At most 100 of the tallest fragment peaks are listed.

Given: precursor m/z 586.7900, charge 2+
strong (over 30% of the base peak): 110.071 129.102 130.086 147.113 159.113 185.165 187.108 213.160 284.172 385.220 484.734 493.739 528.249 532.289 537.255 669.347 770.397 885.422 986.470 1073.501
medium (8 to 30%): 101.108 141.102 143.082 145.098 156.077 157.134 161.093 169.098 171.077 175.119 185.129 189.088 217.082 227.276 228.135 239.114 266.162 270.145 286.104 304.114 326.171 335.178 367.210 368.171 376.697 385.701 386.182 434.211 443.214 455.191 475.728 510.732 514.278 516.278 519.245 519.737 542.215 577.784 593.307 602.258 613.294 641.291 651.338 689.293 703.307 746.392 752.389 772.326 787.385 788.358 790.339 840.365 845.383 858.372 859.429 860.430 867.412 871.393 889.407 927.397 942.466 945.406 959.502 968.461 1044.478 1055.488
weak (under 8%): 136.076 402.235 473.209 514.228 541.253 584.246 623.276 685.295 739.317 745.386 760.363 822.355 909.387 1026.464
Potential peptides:
* VSTDTHFTHK - 99%
Formula: C51H77N15O17
Theoretical neutral mass: 1171.5622 Da
Mass error: +2.8 ppm
Bonds covered: 9 of 9
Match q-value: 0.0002
Stretches of unproven order: none
Marked peaks:
y1	147.113
y2	284.172
y3	385.220
y4	532.289
y5	669.347
y5^2	335.178
y6	770.397
y6^2	385.701
y7	885.422
y7^2	443.214
y8	986.470
y8^2	493.739
y9	1073.501
y9^2	537.255
b2	187.108
b6	641.291
b7	788.358
b8	889.407
b9	1026.464
y1-18	129.102
y1-17	130.086
y2-18	266.162
y3-18	367.210
y4-18	514.278
y5-18	651.338
y5-18^2	326.171
y6-18	752.389
y6-18^2	376.697
y7-18	867.412
y7-18^2	434.211
y8-18	968.461
y8-18^2	484.734
y9-18	1055.488
y9-18^2	528.249
b2-18	169.098
b3-18	270.145
b6-18	623.276
b8-18	871.393
a2	159.113
a6	613.294
a7	760.363
p-18^2	577.784
internal ST-28	161.093
internal ST-18	171.077
internal ST	189.088
internal TD	217.082
internal TH	239.114
internal STD-18	286.104
internal STD	304.114
internal THF-18	368.171
internal THF	386.182
internal TDTH	455.191
Imm-K	101.108
Imm-H	110.071

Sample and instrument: Proteolysis was carried out with trypsin. Fragmentation mode: HCD.